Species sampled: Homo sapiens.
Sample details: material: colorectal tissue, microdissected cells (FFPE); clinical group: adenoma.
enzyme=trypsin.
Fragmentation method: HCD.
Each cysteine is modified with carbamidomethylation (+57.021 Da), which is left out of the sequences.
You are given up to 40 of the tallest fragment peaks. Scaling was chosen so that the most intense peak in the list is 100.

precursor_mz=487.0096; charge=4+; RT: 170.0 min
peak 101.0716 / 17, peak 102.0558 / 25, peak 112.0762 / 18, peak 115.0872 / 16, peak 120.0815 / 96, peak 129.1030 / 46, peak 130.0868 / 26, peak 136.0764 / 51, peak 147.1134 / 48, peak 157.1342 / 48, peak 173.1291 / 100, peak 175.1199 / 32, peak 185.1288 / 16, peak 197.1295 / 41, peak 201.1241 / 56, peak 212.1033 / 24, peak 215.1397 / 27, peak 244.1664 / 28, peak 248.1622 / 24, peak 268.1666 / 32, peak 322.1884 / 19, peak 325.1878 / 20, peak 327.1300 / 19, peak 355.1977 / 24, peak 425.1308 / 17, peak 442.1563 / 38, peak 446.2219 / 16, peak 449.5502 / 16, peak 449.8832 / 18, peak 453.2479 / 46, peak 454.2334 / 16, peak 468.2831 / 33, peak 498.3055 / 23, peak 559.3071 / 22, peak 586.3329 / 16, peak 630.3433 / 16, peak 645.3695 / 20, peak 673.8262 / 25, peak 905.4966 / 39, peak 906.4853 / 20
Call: SILTAIPNDDPYFHITK [90%]
Modifications: none
Mass error: +5.1 ppm
Intensity explained: 73%
Cleavages seen: 7 of 16
Source protein: Conserved oligomeric Golgi complex subunit 8 (COG8, Q96MW5)
Organism: Homo sapiens
Peak assignments: [(173.13, "a2"), (120.08, "imm(F)"), (201.12, "b2"), (136.08, "imm(Y)"), (147.11, "y1"), (157.13, "int(AI-CO)"), (129.10, "y1-H2O"), (453.25, "y7²⁺"), (197.13, "int(LT-H2O)"), (905.50, "y7"), (442.16, "int(PNDD)"), (468.28, "b5-H2O"), (215.14, "int(LT)"), (130.09, "y1-NH3"), (673.83, "y11²⁺"), (212.10, "int(PN)"), (248.16, "y2"), (498.31, "y4"), (325.19, "int(IPN)"), (645.37, "y5"), (327.13, "int(PND)"), (449.88, "y11³⁺ M+1"), (185.13, "int(AI)"), (449.55, "y11³⁺")]